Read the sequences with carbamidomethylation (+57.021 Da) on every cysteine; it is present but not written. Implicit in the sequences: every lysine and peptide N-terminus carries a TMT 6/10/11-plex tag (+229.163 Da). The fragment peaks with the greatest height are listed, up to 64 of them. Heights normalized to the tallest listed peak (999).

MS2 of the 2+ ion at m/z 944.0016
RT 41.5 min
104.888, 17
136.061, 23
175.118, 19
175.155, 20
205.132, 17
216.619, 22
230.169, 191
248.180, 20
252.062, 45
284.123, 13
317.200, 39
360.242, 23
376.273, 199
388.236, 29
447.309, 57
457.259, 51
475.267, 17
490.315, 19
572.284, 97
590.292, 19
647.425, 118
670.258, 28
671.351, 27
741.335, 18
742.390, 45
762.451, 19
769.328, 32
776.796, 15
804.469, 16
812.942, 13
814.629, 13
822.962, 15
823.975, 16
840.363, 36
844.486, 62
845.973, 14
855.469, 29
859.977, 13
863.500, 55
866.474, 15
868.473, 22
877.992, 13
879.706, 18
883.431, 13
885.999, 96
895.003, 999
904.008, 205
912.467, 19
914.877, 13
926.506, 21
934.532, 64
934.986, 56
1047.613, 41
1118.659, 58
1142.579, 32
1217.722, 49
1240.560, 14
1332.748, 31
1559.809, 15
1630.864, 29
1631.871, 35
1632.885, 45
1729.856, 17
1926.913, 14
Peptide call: SAS[+79.9663]DVALATDSIAK [99%]
Molecular formula: C72[13C]8H138N17[15N]2O30P
Calculated monoisotopic mass: 1885.9804 Da
Share of listed intensity explained: 71%
Bond coverage: 12 of 13
Order taken from the database: S11-I12
Assignments: 230.17 = tag ion | 317.20 = b1 | 360.24 = a2 | 376.27 = y1 | 388.24 = b2 | 447.31 = y2 | 457.26 = b3-H3PO4 | 572.28 = b4-H3PO4 | 647.43 = y4 | 670.26 = b4 | 671.35 = b5-H3PO4 | 741.34 = a5 | 742.39 = b6-H3PO4 | 762.45 = y5 | 769.33 = b5 | 840.36 = b6 | 855.47 = b7-H3PO4 | 863.50 = y6 | 895.00 = prec-H3PO4++ | 926.51 = b8-H3PO4 | 934.53 = y7 | 934.99 = prec-H2O++ | 1047.61 = y8 | 1118.66 = y9 | 1142.58 = b10-H3PO4 | 1217.72 = y10 | 1240.56 = b10 | 1332.75 = y11

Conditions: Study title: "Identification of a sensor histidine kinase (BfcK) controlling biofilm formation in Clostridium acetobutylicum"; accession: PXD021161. The sample derives from Clostridium acetobutylicum. Sample details: medium: P2 fermentation medium. The digest was prepared with trypsin. How were the spectra acquired? On Q Exactive, using HCD.